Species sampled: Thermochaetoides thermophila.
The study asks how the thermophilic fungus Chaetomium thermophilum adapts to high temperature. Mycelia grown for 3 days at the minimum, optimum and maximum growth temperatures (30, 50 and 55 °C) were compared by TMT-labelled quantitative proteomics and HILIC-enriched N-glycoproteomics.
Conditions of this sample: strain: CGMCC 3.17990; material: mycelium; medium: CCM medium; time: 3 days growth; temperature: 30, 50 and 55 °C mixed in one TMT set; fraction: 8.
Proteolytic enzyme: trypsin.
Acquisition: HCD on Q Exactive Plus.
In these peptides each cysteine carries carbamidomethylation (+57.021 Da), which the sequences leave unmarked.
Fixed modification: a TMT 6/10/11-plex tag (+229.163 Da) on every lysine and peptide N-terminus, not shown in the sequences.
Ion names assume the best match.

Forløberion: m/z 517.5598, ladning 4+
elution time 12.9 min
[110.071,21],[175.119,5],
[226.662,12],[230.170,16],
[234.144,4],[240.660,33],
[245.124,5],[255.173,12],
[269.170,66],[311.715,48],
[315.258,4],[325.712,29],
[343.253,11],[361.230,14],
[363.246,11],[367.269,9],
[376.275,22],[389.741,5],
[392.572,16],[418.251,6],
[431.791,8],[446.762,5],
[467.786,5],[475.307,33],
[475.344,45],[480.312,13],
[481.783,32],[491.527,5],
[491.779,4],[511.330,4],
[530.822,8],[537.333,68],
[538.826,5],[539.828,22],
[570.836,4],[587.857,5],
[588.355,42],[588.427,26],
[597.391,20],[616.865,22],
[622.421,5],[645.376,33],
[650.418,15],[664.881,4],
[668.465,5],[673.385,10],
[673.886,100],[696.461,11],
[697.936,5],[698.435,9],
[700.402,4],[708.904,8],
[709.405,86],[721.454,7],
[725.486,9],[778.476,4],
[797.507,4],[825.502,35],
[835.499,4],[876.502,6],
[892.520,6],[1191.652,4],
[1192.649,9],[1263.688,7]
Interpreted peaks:
| m/z | ion |
|---|---|
| 376.275 | y1+ +K |
| 367.269 | y2++ +K |
| 431.791 | y3++ +E |
| 475.307 | y4++ +S |
| 539.828 | y5++ +E |
| 588.355 | y6++ +P |
| 392.572 | y6+++ |
| 616.865 | y7++ +G |
| 645.376 | y8++ +G |
| 673.886 | y9++ +G |
| 709.405 | y10++ +A |
| 343.253 | b1+ +L |
| 480.312 | b2+ +H |
| 240.660 | b2++ |
| 537.333 | b3+ +G |
| 269.170 | b3++ |
| 650.418 | b4+ +L |
| 325.712 | b4++ |
| 721.454 | b5+ +A |
| 361.230 | b5++ |
| 778.476 | b6+ +G |
| 389.741 | b6++ |
| 835.499 | b7+ +G |
| 418.251 | b7++ |
| 892.520 | b8+ +G |
| 446.762 | b8++ |
| 530.822 | y5-H2O++ |
| 664.881 | y9-H2O++ |
| 700.402 | y10-H2O++ |
| 315.258 | a1+ |
| 622.421 | a4+ |
| 110.071 | Imm-H |
| 230.170 | whole tag |
Candidates, best first:
1. LHGLAGGGPESEKK (99%)
Formula: C83[13C]12H158N21[15N]3O26; Mass error: +0.4 ppm; Explained intensity: 67%; Bonds covered: 13 of 13; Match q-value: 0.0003; Protein: Uncharacterized protein (CTHT_0035080, G0S6P1); Observed mass: 2066.210 Da; Residues whose order the peaks leave open: none